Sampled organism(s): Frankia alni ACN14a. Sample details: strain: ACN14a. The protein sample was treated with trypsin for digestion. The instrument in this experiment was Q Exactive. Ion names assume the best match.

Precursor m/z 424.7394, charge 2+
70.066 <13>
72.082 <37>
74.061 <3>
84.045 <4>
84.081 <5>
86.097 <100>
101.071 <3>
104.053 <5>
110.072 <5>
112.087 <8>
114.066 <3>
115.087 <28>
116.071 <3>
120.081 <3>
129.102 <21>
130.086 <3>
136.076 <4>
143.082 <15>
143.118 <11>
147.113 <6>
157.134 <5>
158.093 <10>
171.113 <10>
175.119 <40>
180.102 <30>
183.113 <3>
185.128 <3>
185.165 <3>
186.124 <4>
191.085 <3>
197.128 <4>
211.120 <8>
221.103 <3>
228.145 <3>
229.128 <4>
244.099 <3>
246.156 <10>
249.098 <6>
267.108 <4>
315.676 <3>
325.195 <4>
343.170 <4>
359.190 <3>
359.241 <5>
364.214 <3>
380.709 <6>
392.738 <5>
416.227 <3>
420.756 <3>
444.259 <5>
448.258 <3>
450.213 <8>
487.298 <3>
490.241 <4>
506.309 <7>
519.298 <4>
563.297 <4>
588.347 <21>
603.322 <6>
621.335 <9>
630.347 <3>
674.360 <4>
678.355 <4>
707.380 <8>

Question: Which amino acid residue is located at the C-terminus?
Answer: R, arginine.

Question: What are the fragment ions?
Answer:
y1 +R 175.119
y2 +A 246.156
y3 +L 359.241
y4 +F 506.309
y5 +D 621.335
b2 +AR 228.145
b3 +D 343.170
b4 +F 490.241
b5 +L 603.322
b6 +A 674.360
y1-NH3 158.093
y2-NH3 229.128
y6-NH3²⁺ 380.709
b2-NH3 211.120
p-NH3²⁺ 416.227
imm L/I 86.097
imm R-NH3 112.087
imm F 120.081

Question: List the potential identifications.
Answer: ARDFLAR
ID confidence: 99%

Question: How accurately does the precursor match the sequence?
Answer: The expected m/z is 424.7405, making the error -2.6 ppm.

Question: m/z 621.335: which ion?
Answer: The peak at m/z 621.335 belongs to y5, i.e. the last 5 residues (DFLAR), charge 1+.